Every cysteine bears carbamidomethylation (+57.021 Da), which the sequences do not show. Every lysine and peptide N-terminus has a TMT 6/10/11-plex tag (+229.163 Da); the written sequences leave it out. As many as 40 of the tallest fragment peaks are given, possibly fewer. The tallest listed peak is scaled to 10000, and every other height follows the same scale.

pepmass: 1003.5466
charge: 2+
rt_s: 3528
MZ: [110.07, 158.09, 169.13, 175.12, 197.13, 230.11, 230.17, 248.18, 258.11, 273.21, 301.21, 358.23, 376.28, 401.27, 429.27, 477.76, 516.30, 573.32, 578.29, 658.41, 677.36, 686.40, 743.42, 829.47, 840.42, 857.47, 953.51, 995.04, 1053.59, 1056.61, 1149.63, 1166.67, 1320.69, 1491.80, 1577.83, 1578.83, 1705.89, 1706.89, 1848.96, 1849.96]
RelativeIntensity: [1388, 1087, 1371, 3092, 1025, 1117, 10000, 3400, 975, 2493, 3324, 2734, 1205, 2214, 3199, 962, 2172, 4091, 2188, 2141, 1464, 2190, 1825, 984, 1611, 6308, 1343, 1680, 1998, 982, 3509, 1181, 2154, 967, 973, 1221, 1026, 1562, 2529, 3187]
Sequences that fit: {"AGASGIGNPVLYVGSTTGR": "99%"}
Explained intensity: 81% | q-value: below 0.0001 | Protein match: Phosphoribosylformylglycinamidine synthase subunit PurL (purL, Q55041) | Residues: 198-216 | Measured neutral mass: 2005.079 Da | Order not shown by the fragments: P9-V10, G14-G18
Explained peaks: intact tag 230.17 | b8 857.47 | b5 573.32 | y11 1149.63 | b1 301.21 | b3 429.27 | y1 175.12 | b2 358.23 | a1 273.21 | a3 401.27 | b6 686.40 | y6 578.29 | b4 516.30 | y13 1320.69 | a6 658.41 | b10 1053.59 | b7 743.42 | precursor-NH3++ 995.04 | y8 840.42 | y18 13C 1706.89 | y7 677.36 | internal-PV-CO 169.13 | y9 953.51 | y16 13C 1578.83 | b11 1166.67 | y1-NH3 158.09 | y18 1705.89 | internal-PV 197.13 | a8 829.47 | y16 1577.83

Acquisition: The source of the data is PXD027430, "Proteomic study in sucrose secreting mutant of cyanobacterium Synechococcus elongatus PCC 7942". Sample origin: Synechococcus elongatus PCC 7942 = FACHB-805. Sample details: strain: PCC 7942. Enzymatic digestion was performed using trypsin. Instrument = Q Exactive HF.